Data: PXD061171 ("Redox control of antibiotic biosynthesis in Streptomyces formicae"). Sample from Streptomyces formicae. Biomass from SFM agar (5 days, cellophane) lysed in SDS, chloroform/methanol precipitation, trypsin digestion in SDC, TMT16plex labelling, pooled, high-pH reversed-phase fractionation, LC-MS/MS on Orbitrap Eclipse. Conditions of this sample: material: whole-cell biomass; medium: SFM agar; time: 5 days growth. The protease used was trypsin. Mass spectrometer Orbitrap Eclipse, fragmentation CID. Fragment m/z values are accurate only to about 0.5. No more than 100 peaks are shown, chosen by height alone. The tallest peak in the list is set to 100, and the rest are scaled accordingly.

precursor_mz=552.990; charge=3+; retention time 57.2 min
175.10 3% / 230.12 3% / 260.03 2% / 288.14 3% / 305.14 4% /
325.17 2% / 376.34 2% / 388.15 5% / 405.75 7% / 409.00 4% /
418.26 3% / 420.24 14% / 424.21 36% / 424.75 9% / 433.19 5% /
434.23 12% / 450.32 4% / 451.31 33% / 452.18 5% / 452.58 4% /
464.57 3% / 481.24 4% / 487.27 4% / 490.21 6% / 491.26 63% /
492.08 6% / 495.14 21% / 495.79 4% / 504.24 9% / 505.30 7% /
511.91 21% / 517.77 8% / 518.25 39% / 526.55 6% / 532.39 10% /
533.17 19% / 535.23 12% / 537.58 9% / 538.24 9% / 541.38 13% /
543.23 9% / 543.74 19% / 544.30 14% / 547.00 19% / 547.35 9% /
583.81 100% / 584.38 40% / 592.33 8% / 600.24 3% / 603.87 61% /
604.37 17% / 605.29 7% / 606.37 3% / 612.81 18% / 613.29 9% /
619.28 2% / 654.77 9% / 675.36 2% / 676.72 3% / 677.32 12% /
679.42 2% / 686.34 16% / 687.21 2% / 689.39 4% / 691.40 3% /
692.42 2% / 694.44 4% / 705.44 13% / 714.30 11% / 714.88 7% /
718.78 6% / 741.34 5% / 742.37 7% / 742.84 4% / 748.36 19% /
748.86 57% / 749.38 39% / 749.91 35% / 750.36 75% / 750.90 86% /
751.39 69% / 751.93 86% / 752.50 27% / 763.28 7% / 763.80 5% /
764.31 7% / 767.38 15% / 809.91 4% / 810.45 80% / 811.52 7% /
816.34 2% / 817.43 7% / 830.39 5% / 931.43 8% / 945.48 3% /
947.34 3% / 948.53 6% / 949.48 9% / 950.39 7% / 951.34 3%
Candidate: (+304.21)-ADTVRPFDK(+304.21)
Conf.: 99%
Chemical formula: C62[13C]14H123N15[15N]4O21
Backbone bonds with an ion: 6 of 8
From protein: Beta-hexosaminidase (KY5_4963, A0A291QE43)
Position in protein: 371-379
Species: Streptomyces formicae
Peak annotations: b1 = 376.34; y4²⁺ = 405.75; b5²⁺ = 424.21; y1-NH3 = 434.23; y1 = 451.31; y1 M+1 = 452.18; b2 = 491.26; b2 M+1 = 492.08; y6²⁺ = 533.17; precursor-H2O³⁺ = 547.35; y7²⁺ = 583.81; b3 = 592.33; b8²⁺ = 603.87; b4 = 691.40; y4 = 810.45; y4 M+1 = 811.52